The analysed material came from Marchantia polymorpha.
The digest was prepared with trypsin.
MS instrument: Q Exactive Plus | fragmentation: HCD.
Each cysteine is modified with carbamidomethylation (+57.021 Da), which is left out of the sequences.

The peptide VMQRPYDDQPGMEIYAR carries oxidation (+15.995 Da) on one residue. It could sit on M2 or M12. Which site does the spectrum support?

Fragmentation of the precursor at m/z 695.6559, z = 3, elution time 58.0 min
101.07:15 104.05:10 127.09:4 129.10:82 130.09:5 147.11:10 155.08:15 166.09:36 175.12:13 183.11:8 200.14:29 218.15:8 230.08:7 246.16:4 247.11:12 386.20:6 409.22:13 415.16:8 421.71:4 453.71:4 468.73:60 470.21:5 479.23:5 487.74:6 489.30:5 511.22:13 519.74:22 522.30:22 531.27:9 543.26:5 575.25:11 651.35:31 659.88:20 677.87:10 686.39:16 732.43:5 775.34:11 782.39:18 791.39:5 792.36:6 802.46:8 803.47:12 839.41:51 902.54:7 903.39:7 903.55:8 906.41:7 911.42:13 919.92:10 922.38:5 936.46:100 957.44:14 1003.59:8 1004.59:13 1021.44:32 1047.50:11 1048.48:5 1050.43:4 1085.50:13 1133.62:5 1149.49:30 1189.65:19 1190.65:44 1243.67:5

The site that agrees with y8(2+) at 468.73, y7 at 839.41 and y8 at 936.46 is M2 and not M12. Result: site M2, VM[Oxidation]QRPYDDQPGMEIYAR.

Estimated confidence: 0.99
Fragment matches:
936.46: y8
468.73: y8(2+)
839.41: y7
1021.44: b8
651.35: y5
1149.49: b9
522.30: y4
782.39: y6
155.08: int. PG
101.07: imm. Q
957.44: b8-CH4SO
175.12: y1
511.22: b8(2+)
409.22: y3
1085.50: b9-CH4SO
247.11: b2
575.25: b9(2+)
1047.50: y9-NH3
104.05: imm. M
919.92: y15(2+)
531.27: b4
415.16: int. PGME
183.11: b2-CH4SO
906.41: b7
791.39: b6
453.71: b7(2+)
246.16: y2
127.09: int. PG-CO